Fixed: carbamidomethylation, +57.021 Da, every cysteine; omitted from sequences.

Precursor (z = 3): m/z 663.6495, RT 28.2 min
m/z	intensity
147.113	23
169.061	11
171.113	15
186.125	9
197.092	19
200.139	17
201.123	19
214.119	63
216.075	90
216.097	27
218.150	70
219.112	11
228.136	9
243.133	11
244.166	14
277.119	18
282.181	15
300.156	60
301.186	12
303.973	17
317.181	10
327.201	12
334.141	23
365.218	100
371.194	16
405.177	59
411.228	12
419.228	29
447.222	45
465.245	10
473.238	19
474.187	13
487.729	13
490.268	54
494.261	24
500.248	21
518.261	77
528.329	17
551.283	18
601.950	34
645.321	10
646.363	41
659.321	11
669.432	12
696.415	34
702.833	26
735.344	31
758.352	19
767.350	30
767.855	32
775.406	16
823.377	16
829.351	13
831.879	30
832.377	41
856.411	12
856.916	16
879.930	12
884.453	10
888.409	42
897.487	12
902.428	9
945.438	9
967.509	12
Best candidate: VNLEESSGM(ox)ENSPAGARPK, secure, 99%
Formula: C80H133N25O32S
Precursor error: -0.1 ppm
Explained intensity: 29%
Backbone bonds with an ion: 11 of 18
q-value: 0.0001
Source protein: Sec1 family domain-containing protein 1 (SCFD1, A0AAA9RXC4)
Location: 291-309
Species: Bos taurus
Order not fixed by the main ion series: S7-E10, N11-S12, P13-A14, G15-R17
Matched peaks:
y1	147.113
y2	244.166
y5	528.329
y7	696.415
y9	897.487
y13^2+	659.321
y14^2+	702.833
y15^2+	767.350
y16^2+	831.879
y17^2+	888.409
y18^2+	945.438
b2	214.119
b3	327.201
y15-18^2+	758.352
y17-64^2+	856.411
b2-17	197.092
a2	186.125
y15^2+ 13C	767.855
y16^2+ 13C	832.377
y17-64^2+ 13C	856.916

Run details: Taxonomy: Bos taurus. Protease used: trypsin. Fragment spectra were generated by HCD and measured on Q Exactive.